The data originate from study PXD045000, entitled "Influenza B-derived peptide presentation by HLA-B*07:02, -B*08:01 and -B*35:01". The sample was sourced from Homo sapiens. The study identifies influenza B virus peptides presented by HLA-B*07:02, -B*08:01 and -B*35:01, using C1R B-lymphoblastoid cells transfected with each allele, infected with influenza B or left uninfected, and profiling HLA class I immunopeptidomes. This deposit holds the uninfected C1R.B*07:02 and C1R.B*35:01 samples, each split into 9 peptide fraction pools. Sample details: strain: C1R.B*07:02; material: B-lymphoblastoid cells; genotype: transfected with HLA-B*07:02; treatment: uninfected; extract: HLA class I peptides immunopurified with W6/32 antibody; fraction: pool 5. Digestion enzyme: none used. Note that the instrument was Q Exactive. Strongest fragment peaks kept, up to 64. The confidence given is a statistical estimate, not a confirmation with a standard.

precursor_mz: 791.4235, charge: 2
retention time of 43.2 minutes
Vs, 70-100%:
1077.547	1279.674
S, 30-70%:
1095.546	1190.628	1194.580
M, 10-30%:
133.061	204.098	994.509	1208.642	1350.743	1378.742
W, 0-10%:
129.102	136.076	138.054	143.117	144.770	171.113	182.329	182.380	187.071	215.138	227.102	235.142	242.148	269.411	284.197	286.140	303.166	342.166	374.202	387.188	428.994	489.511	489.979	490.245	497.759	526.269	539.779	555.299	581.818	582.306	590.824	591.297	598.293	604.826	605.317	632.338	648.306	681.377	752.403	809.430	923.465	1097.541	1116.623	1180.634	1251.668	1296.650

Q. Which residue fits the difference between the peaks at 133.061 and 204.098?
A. Difference 71.037, in line with alanine (A) (residue mass 71.037).

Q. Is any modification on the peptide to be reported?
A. The answer is no.

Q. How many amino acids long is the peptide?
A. It has 14 residues.

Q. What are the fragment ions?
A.
m/z 133.061: y1 +N
m/z 204.098: y2 +A
m/z 303.166: y3 +V
m/z 374.202: y4 +A
m/z 582.306: b4
m/z 681.377: b5 +V
m/z 809.430: b6 +Q
m/z 923.465: b7 +N
m/z 994.509: b8 +A
m/z 497.759: b8++
m/z 1095.546: b9 +T
m/z 1208.642: b10 +L
m/z 604.826: b10++
m/z 1279.674: b11 +A
m/z 1378.742: b12 +V
m/z 187.071: y2-NH3
m/z 286.140: y3-NH3
m/z 1077.547: b9-H2O
m/z 539.779: b9-NH3++
m/z 1190.628: b10-H2O
m/z 235.142: a2
m/z 1350.743: a12
m/z 143.117: int AV-CO
m/z 171.113: int AV
m/z 215.138: int TL
m/z 242.148: int AVA
m/z 284.197: int LAV
m/z 136.076: imm(Y)

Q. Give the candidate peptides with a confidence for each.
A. VYYRVQNATLAVAN
Probability: 99%
Alternative assignments: none close

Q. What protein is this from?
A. Stomatin (STOM, P27105), residues 122 to 135.

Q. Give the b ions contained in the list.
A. b4, b5, b6, b7, b8, b9, b10, b11 and b12.

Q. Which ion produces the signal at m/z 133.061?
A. m/z 133.061 is assigned as y1, that is, the last residue (N), charge 1+.